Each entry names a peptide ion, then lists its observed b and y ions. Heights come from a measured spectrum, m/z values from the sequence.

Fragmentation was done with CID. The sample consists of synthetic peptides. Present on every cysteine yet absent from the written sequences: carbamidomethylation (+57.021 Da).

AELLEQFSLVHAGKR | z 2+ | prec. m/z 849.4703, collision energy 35
mz=303.214 | y=2 | annotation=y2; mz=314.171 | y=14 | annotation=b3; mz=360.235 | y=15 | annotation=y3;
mz=390.746 | y=1 | annotation=y7²⁺; mz=427.255 | y=5 | annotation=b4; mz=431.272 | y=28 | annotation=y4;
mz=434.262 | y=1 | annotation=y8²⁺; mz=556.298 | y=7 | annotation=b5; mz=568.331 | y=100 | annotation=y5;
mz=571.825 | y=8 | annotation=y10²⁺; mz=634.338 | y=1 | annotation=b11²⁺; mz=636.346 | y=15 | annotation=y11²⁺;
mz=667.400 | y=67 | annotation=y6; mz=684.356 | y=11 | annotation=b6; mz=692.888 | y=36 | annotation=y12²⁺;
mz=698.367 | y=1 | annotation=b13²⁺; mz=749.430 | y=76 | annotation=y13²⁺; mz=762.414 | y=2 | annotation=b14²⁺;
mz=780.484 | y=36 | annotation=y7; mz=813.952 | y=10 | annotation=y14²⁺; mz=831.425 | y=24 | annotation=b7;
mz=867.516 | y=95 | annotation=y8; mz=918.457 | y=6 | annotation=b8; mz=1014.584 | y=94 | annotation=y9;
mz=1031.541 | y=7 | annotation=b9; mz=1130.609 | y=10 | annotation=b10; mz=1142.643 | y=69 | annotation=y10;
mz=1267.668 | y=22 | annotation=b11; mz=1271.686 | y=51 | annotation=y11; mz=1338.705 | y=19 | annotation=b12;
mz=1384.770 | y=11 | annotation=y12; mz=1395.727 | y=4 | annotation=b13; mz=1497.854 | y=2 | annotation=y13;
mz=1523.822 | y=21 | annotation=b14

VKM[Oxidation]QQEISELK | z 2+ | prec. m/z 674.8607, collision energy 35
mz=228.171 | y=16 | annotation=b2; mz=260.197 | y=26 | annotation=y2; mz=295.181 | y=1 | annotation=y5²⁺;
mz=316.165 | y=1 | annotation=b5²⁺; mz=375.206 | y=7 | annotation=b3; mz=380.687 | y=1 | annotation=b6²⁺;
mz=389.239 | y=7 | annotation=y3; mz=437.229 | y=1 | annotation=b7²⁺; mz=476.271 | y=36 | annotation=y4;
mz=503.265 | y=4 | annotation=b4; mz=545.266 | y=6 | annotation=b9²⁺; mz=561.279 | y=24 | annotation=y9²⁺;
mz=589.356 | y=25 | annotation=y5; mz=601.808 | y=6 | annotation=b10²⁺; mz=625.326 | y=63 | annotation=y10²⁺;
mz=631.323 | y=20 | annotation=b5; mz=718.398 | y=25 | annotation=y6; mz=760.366 | y=10 | annotation=b6;
mz=846.457 | y=27 | annotation=y7; mz=873.450 | y=27 | annotation=b7; mz=960.482 | y=9 | annotation=b8;
mz=974.515 | y=41 | annotation=y8; mz=1089.525 | y=49 | annotation=b9; mz=1121.551 | y=100 | annotation=y9;
mz=1202.609 | y=26 | annotation=b10; mz=1249.646 | y=1 | annotation=y10

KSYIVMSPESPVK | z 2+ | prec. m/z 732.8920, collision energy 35
mz=216.134 | y=3 | annotation=b2; mz=246.181 | y=3 | annotation=y2; mz=328.684 | y=1 | annotation=y6²⁺;
mz=343.234 | y=19 | annotation=y3; mz=361.699 | y=4 | annotation=b6²⁺; mz=372.200 | y=3 | annotation=y7²⁺;
mz=379.198 | y=6 | annotation=b3; mz=405.215 | y=1 | annotation=b7²⁺; mz=430.266 | y=40 | annotation=y4;
mz=487.255 | y=4 | annotation=y9²⁺; mz=492.282 | y=20 | annotation=b4; mz=518.263 | y=3 | annotation=b9²⁺;
mz=559.309 | y=7 | annotation=y5; mz=591.350 | y=34 | annotation=b5; mz=610.305 | y=6 | annotation=b11²⁺;
mz=625.328 | y=4 | annotation=y11²⁺; mz=656.361 | y=49 | annotation=y6; mz=659.839 | y=20 | annotation=b12²⁺;
mz=722.391 | y=33 | annotation=b6; mz=743.393 | y=52 | annotation=y7; mz=809.423 | y=27 | annotation=b7;
mz=874.434 | y=100 | annotation=y8; mz=906.475 | y=2 | annotation=b8; mz=973.502 | y=96 | annotation=y9;
mz=1035.518 | y=38 | annotation=b9; mz=1086.586 | y=30 | annotation=y10; mz=1122.550 | y=13 | annotation=b10;
mz=1219.603 | y=1 | annotation=b11; mz=1249.650 | y=26 | annotation=y11; mz=1318.671 | y=18 | annotation=b12;
mz=1336.682 | y=56 | annotation=y12

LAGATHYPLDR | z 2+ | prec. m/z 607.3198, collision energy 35
mz=175.119 | y=6 | annotation=y1; mz=185.128 | y=3 | annotation=b2; mz=242.150 | y=8 | annotation=b3;
mz=276.150 | y=1 | annotation=b6²⁺; mz=290.146 | y=2 | annotation=y2; mz=313.187 | y=4 | annotation=b4;
mz=357.682 | y=1 | annotation=b7²⁺; mz=400.706 | y=17 | annotation=y6²⁺; mz=403.230 | y=1 | annotation=y3;
mz=406.208 | y=1 | annotation=b8²⁺; mz=414.235 | y=4 | annotation=b5; mz=451.230 | y=21 | annotation=y7²⁺;
mz=462.751 | y=1 | annotation=b9²⁺; mz=486.749 | y=13 | annotation=y8²⁺; mz=500.283 | y=100 | annotation=y4;
mz=515.259 | y=81 | annotation=y9²⁺; mz=520.264 | y=1 | annotation=b10²⁺; mz=550.778 | y=81 | annotation=y10²⁺;
mz=551.294 | y=81 | annotation=b6; mz=663.346 | y=81 | annotation=y5; mz=714.357 | y=59 | annotation=b7;
mz=800.405 | y=68 | annotation=y6; mz=811.410 | y=1 | annotation=b8; mz=901.453 | y=42 | annotation=y7;
mz=924.494 | y=4 | annotation=b9; mz=972.490 | y=2 | annotation=y8; mz=1029.511 | y=14 | annotation=y9;
mz=1039.521 | y=31 | annotation=b10; mz=1100.548 | y=1 | annotation=y10

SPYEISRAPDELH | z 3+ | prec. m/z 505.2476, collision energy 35
mz=156.077 | y=8 | annotation=y1; mz=185.092 | y=11 | annotation=b2; mz=199.605 | y=1 | annotation=y3²⁺;
mz=257.119 | y=1 | annotation=y4²⁺; mz=269.161 | y=13 | annotation=y2; mz=305.645 | y=6 | annotation=y5²⁺;
mz=341.164 | y=1 | annotation=y6²⁺; mz=348.155 | y=9 | annotation=b3; mz=398.203 | y=4 | annotation=y3;
mz=417.211 | y=18 | annotation=b7²⁺; mz=419.214 | y=8 | annotation=y7²⁺; mz=452.730 | y=21 | annotation=b8²⁺;
mz=462.730 | y=37 | annotation=y8²⁺; mz=477.198 | y=21 | annotation=b4; mz=513.230 | y=1 | annotation=y4;
mz=519.272 | y=81 | annotation=y9²⁺; mz=558.770 | y=5 | annotation=b10²⁺; mz=583.794 | y=46 | annotation=y10²⁺;
mz=590.282 | y=7 | annotation=b5; mz=610.283 | y=21 | annotation=y5; mz=623.291 | y=27 | annotation=b11²⁺;
mz=665.325 | y=100 | annotation=y11²⁺; mz=677.314 | y=2 | annotation=b6; mz=679.833 | y=11 | annotation=b12²⁺;
mz=681.320 | y=8 | annotation=y6; mz=713.852 | y=11 | annotation=y12²⁺; mz=833.415 | y=2 | annotation=b7;
mz=837.421 | y=1 | annotation=y7; mz=904.452 | y=5 | annotation=b8; mz=924.453 | y=1 | annotation=y8;
mz=1037.537 | y=1 | annotation=y9; mz=1245.575 | y=2 | annotation=b11

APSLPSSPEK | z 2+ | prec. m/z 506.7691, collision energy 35
mz=147.113 | y=1 | annotation=y1; mz=169.097 | y=5 | annotation=b2; mz=256.129 | y=6 | annotation=b3;
mz=274.140 | y=1 | annotation=y5²⁺; mz=276.155 | y=1 | annotation=y2; mz=322.666 | y=28 | annotation=y6²⁺;
mz=369.213 | y=23 | annotation=b4; mz=373.208 | y=3 | annotation=y3; mz=379.208 | y=1 | annotation=y7²⁺;
mz=422.724 | y=1 | annotation=y8²⁺; mz=460.240 | y=2 | annotation=y4; mz=466.266 | y=1 | annotation=b5;
mz=471.251 | y=47 | annotation=y9²⁺; mz=547.272 | y=2 | annotation=y5; mz=553.298 | y=1 | annotation=b6;
mz=640.330 | y=1 | annotation=b7; mz=644.325 | y=100 | annotation=y6; mz=737.383 | y=1 | annotation=b8;
mz=757.409 | y=7 | annotation=y7; mz=844.441 | y=27 | annotation=y8; mz=866.425 | y=3 | annotation=b9;
mz=941.494 | y=1 | annotation=y9

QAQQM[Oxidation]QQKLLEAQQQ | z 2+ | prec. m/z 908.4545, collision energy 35
mz=275.135 | y=6 | annotation=y2; mz=328.162 | y=7 | annotation=b3; mz=403.194 | y=10 | annotation=y3;
mz=456.220 | y=3 | annotation=b4; mz=474.231 | y=18 | annotation=y4; mz=479.272 | y=1 | annotation=y8²⁺;
mz=494.237 | y=1 | annotation=b8²⁺; mz=543.301 | y=1 | annotation=y9²⁺; mz=603.255 | y=19 | annotation=b5;
mz=603.273 | y=19 | annotation=y5; mz=607.322 | y=3 | annotation=b10²⁺; mz=607.330 | y=3 | annotation=y10²⁺;
mz=671.843 | y=6 | annotation=b11²⁺; mz=707.361 | y=17 | annotation=b12²⁺; mz=716.357 | y=20 | annotation=y6;
mz=731.314 | y=7 | annotation=b6; mz=744.877 | y=5 | annotation=y12²⁺; mz=771.391 | y=36 | annotation=b13²⁺;
mz=808.907 | y=14 | annotation=y13²⁺; mz=829.441 | y=12 | annotation=y7; mz=835.420 | y=100 | annotation=b14²⁺;
mz=844.425 | y=12 | annotation=y14²⁺; mz=859.373 | y=23 | annotation=b7; mz=957.536 | y=12 | annotation=y8;
mz=987.468 | y=8 | annotation=b8; mz=1085.595 | y=8 | annotation=y9; mz=1100.552 | y=16 | annotation=b9;
mz=1213.636 | y=60 | annotation=b10; mz=1213.654 | y=60 | annotation=y10; mz=1342.678 | y=60 | annotation=b11;
mz=1360.689 | y=5 | annotation=y11; mz=1413.715 | y=39 | annotation=b12; mz=1488.748 | y=4 | annotation=y12;
mz=1541.774 | y=25 | annotation=b13; mz=1616.806 | y=1 | annotation=y13; mz=1669.833 | y=1 | annotation=b14

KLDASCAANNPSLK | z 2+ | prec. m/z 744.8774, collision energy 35
mz=242.186 | y=7 | annotation=b2; mz=260.197 | y=9 | annotation=y2; mz=347.229 | y=7 | annotation=y3;
mz=357.213 | y=27 | annotation=b3; mz=372.206 | y=2 | annotation=y7²⁺; mz=409.197 | y=2 | annotation=b8²⁺;
mz=428.250 | y=11 | annotation=b4; mz=444.282 | y=74 | annotation=y4; mz=466.219 | y=3 | annotation=b9²⁺;
mz=515.282 | y=16 | annotation=b5; mz=523.240 | y=11 | annotation=b10²⁺; mz=531.256 | y=5 | annotation=y10²⁺;
mz=558.325 | y=30 | annotation=y5; mz=566.774 | y=4 | annotation=y11²⁺; mz=571.767 | y=1 | annotation=b11²⁺;
mz=615.283 | y=6 | annotation=b12²⁺; mz=672.367 | y=47 | annotation=y6; mz=675.313 | y=12 | annotation=b6;
mz=680.830 | y=15 | annotation=y13²⁺; mz=814.442 | y=53 | annotation=y8; mz=817.387 | y=26 | annotation=b8;
mz=931.430 | y=23 | annotation=b9; mz=974.472 | y=57 | annotation=y9; mz=1045.473 | y=66 | annotation=b10;
mz=1061.504 | y=83 | annotation=y10; mz=1132.542 | y=83 | annotation=y11; mz=1142.526 | y=5 | annotation=b11;
mz=1229.558 | y=22 | annotation=b12; mz=1247.568 | y=100 | annotation=y12; mz=1342.642 | y=33 | annotation=b13;
mz=1360.653 | y=50 | annotation=y13

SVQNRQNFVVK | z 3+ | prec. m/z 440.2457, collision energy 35
mz=147.113 | y=2 | annotation=y1; mz=173.128 | y=1 | annotation=y3²⁺; mz=187.108 | y=20 | annotation=b2;
mz=246.181 | y=2 | annotation=y2; mz=246.663 | y=2 | annotation=y4²⁺; mz=293.159 | y=1 | annotation=b5²⁺;
mz=303.684 | y=1 | annotation=y5²⁺; mz=315.166 | y=3 | annotation=b3; mz=345.250 | y=3 | annotation=y3;
mz=357.188 | y=2 | annotation=b6²⁺; mz=367.713 | y=1 | annotation=y6²⁺; mz=414.210 | y=2 | annotation=b7²⁺;
mz=429.209 | y=5 | annotation=b4; mz=445.764 | y=3 | annotation=y7²⁺; mz=487.744 | y=3 | annotation=b8²⁺;
mz=492.318 | y=4 | annotation=y4; mz=502.785 | y=35 | annotation=y8²⁺; mz=537.278 | y=2 | annotation=b9²⁺;
mz=566.815 | y=100 | annotation=y9²⁺; mz=585.310 | y=1 | annotation=b5; mz=586.812 | y=3 | annotation=b10²⁺;
mz=606.361 | y=3 | annotation=y5; mz=616.349 | y=3 | annotation=y10²⁺; mz=713.369 | y=1 | annotation=b6;
mz=734.420 | y=2 | annotation=y6; mz=827.412 | y=1 | annotation=b7; mz=890.521 | y=1 | annotation=y7;
mz=974.480 | y=1 | annotation=b8; mz=1004.564 | y=1 | annotation=y8; mz=1073.549 | y=1 | annotation=b9

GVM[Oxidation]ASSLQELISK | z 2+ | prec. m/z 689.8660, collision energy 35
mz=234.145 | y=20 | annotation=y2; mz=304.133 | y=14 | annotation=b3; mz=347.229 | y=24 | annotation=y3;
mz=359.211 | y=1 | annotation=y6²⁺; mz=375.170 | y=11 | annotation=b4; mz=460.313 | y=12 | annotation=y4;
mz=462.202 | y=15 | annotation=b5; mz=502.785 | y=1 | annotation=y9²⁺; mz=538.303 | y=1 | annotation=y10²⁺;
mz=549.234 | y=5 | annotation=b6; mz=589.356 | y=16 | annotation=y5; mz=611.821 | y=100 | annotation=y11²⁺;
mz=661.355 | y=2 | annotation=y12²⁺; mz=662.318 | y=12 | annotation=b7; mz=717.414 | y=23 | annotation=y6;
mz=790.376 | y=8 | annotation=b8; mz=830.498 | y=17 | annotation=y7; mz=917.530 | y=40 | annotation=y8;
mz=919.419 | y=11 | annotation=b9; mz=1004.562 | y=37 | annotation=y9; mz=1032.503 | y=29 | annotation=b10;
mz=1075.599 | y=32 | annotation=y10; mz=1145.587 | y=50 | annotation=b11; mz=1222.635 | y=2 | annotation=y11;
mz=1232.619 | y=6 | annotation=b12

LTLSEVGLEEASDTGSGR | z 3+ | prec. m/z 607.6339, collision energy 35
mz=175.119 | y=2 | annotation=y1; mz=215.139 | y=24 | annotation=b2; mz=232.140 | y=4 | annotation=y2;
mz=239.124 | y=2 | annotation=y5²⁺; mz=296.638 | y=1 | annotation=y6²⁺; mz=319.172 | y=4 | annotation=y3;
mz=328.223 | y=5 | annotation=b3; mz=340.154 | y=2 | annotation=y7²⁺; mz=376.194 | y=16 | annotation=y4;
mz=415.255 | y=9 | annotation=b4; mz=440.194 | y=4 | annotation=y9²⁺; mz=477.242 | y=22 | annotation=y5;
mz=504.715 | y=7 | annotation=y10²⁺; mz=544.298 | y=35 | annotation=b5; mz=561.257 | y=16 | annotation=y11²⁺;
mz=589.768 | y=100 | annotation=y12²⁺; mz=592.269 | y=62 | annotation=y6; mz=639.302 | y=16 | annotation=y13²⁺;
mz=643.366 | y=34 | annotation=b6; mz=679.301 | y=29 | annotation=y7; mz=700.388 | y=13 | annotation=b7;
mz=703.823 | y=8 | annotation=y14²⁺; mz=747.339 | y=19 | annotation=y15²⁺; mz=750.338 | y=9 | annotation=y8;
mz=803.881 | y=54 | annotation=y16²⁺; mz=813.472 | y=14 | annotation=b8; mz=854.405 | y=8 | annotation=y17²⁺;
mz=879.380 | y=3 | annotation=y9; mz=942.514 | y=9 | annotation=b9; mz=1008.423 | y=2 | annotation=y10;
mz=1071.557 | y=15 | annotation=b10; mz=1121.507 | y=1 | annotation=y11; mz=1142.594 | y=6 | annotation=b11;
mz=1178.528 | y=1 | annotation=y12; mz=1229.626 | y=1 | annotation=b12; mz=1344.653 | y=1 | annotation=b13

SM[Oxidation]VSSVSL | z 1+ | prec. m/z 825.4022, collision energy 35
mz=235.075 | y=4 | annotation=b2; mz=334.143 | y=10 | annotation=b3; mz=405.234 | y=4 | annotation=y4;
mz=421.175 | y=20 | annotation=b4; mz=492.266 | y=11 | annotation=y5; mz=508.207 | y=7 | annotation=b5;
mz=591.335 | y=54 | annotation=y6; mz=607.276 | y=100 | annotation=b6; mz=694.308 | y=87 | annotation=b7;
mz=738.370 | y=15 | annotation=y7

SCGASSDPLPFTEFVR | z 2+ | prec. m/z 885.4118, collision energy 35
mz=248.070 | y=1 | annotation=b2; mz=274.187 | y=1 | annotation=y2; mz=305.091 | y=3 | annotation=b3;
mz=376.129 | y=5 | annotation=b4; mz=421.256 | y=6 | annotation=y3; mz=463.161 | y=3 | annotation=b5;
mz=550.193 | y=7 | annotation=b6; mz=550.298 | y=7 | annotation=y4; mz=553.306 | y=1 | annotation=y9²⁺;
mz=651.346 | y=11 | annotation=y5; mz=654.335 | y=1 | annotation=y11²⁺; mz=665.220 | y=28 | annotation=b7;
mz=697.851 | y=1 | annotation=y12²⁺; mz=733.370 | y=2 | annotation=y13²⁺; mz=761.880 | y=7 | annotation=y14²⁺;
mz=762.272 | y=7 | annotation=b8; mz=798.414 | y=3 | annotation=y6; mz=841.896 | y=2 | annotation=y15²⁺;
mz=875.356 | y=37 | annotation=b9; mz=895.467 | y=82 | annotation=y7; mz=972.409 | y=1 | annotation=b10;
mz=1008.551 | y=4 | annotation=y8; mz=1105.604 | y=100 | annotation=y9; mz=1119.478 | y=6 | annotation=b11;
mz=1220.525 | y=23 | annotation=b12; mz=1220.631 | y=23 | annotation=y10; mz=1307.663 | y=15 | annotation=y11;
mz=1349.568 | y=4 | annotation=b13; mz=1394.695 | y=16 | annotation=y12; mz=1465.732 | y=2 | annotation=y13;
mz=1496.636 | y=1 | annotation=b14; mz=1522.754 | y=4 | annotation=y14; mz=1595.705 | y=4 | annotation=b15

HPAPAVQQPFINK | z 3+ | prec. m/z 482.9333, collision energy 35
mz=147.113 | y=1 | annotation=y1; mz=202.108 | y=1 | annotation=b4²⁺; mz=235.119 | y=2 | annotation=b2;
mz=237.627 | y=1 | annotation=b5²⁺; mz=261.156 | y=8 | annotation=y2; mz=261.158 | y=8 | annotation=y4²⁺;
mz=287.161 | y=34 | annotation=b6²⁺; mz=306.156 | y=1 | annotation=b3; mz=309.684 | y=31 | annotation=y5²⁺;
mz=351.190 | y=73 | annotation=b7²⁺; mz=373.713 | y=8 | annotation=y6²⁺; mz=374.240 | y=4 | annotation=y3;
mz=403.209 | y=1 | annotation=b4; mz=415.219 | y=70 | annotation=b8²⁺; mz=437.743 | y=35 | annotation=y7²⁺;
mz=463.746 | y=11 | annotation=b9²⁺; mz=474.246 | y=41 | annotation=b5; mz=521.308 | y=2 | annotation=y4;
mz=522.795 | y=1 | annotation=y9²⁺; mz=537.280 | y=3 | annotation=b10²⁺; mz=573.314 | y=60 | annotation=b6;
mz=593.822 | y=23 | annotation=b11²⁺; mz=606.840 | y=1 | annotation=y11²⁺; mz=618.361 | y=100 | annotation=y5;
mz=650.844 | y=14 | annotation=b12²⁺; mz=655.367 | y=2 | annotation=y12²⁺; mz=701.373 | y=10 | annotation=b7;
mz=746.420 | y=39 | annotation=y6; mz=829.432 | y=12 | annotation=b8; mz=874.478 | y=6 | annotation=y7;
mz=1073.553 | y=1 | annotation=b10